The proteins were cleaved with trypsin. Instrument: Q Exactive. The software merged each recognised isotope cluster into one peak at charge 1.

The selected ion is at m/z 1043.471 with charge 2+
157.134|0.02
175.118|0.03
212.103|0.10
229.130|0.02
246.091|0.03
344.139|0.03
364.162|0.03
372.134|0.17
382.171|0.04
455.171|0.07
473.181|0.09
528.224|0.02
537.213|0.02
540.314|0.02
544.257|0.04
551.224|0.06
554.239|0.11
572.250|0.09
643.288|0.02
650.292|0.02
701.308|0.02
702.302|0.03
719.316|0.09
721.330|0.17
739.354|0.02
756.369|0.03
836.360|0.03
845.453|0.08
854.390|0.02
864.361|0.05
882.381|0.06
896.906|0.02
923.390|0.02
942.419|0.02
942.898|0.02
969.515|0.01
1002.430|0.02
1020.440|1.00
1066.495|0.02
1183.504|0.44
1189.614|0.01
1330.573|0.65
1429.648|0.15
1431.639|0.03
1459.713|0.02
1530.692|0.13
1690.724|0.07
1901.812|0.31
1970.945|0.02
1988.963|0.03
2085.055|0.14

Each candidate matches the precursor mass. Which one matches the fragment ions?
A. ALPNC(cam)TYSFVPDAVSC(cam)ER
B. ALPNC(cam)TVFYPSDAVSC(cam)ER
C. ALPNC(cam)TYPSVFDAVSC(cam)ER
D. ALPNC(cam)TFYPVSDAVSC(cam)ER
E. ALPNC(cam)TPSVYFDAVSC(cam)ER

B (ALPNC(cam)TVFYPSDAVSC(cam)ER). Tally of matched b and y ions: 9 for A, 15 for B, 9 for C, 10 for D and 9 for E.

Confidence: 99%
Fragment assignments: 175.12 y1; 551.22 y4; 650.29 y5; 721.33 y6; 836.36 y7; 923.39 y8; 1020.44 y9; 1183.50 y10; 1330.57 y11; 1429.65 y12; 1530.69 y13; 1690.72 y14; 1901.81 y16; 756.37 b7; 1066.50 b9; 1002.43 y9-H2O; 942.90 y16-NH3++; 739.35 b7-NH3; 157.13 a2; 212.10 PN internal; 372.13 PNC(cam) internal; 473.18 PNC(cam)T internal; 572.25 PNC(cam)TV internal; 719.32 PNC(cam)TVF internal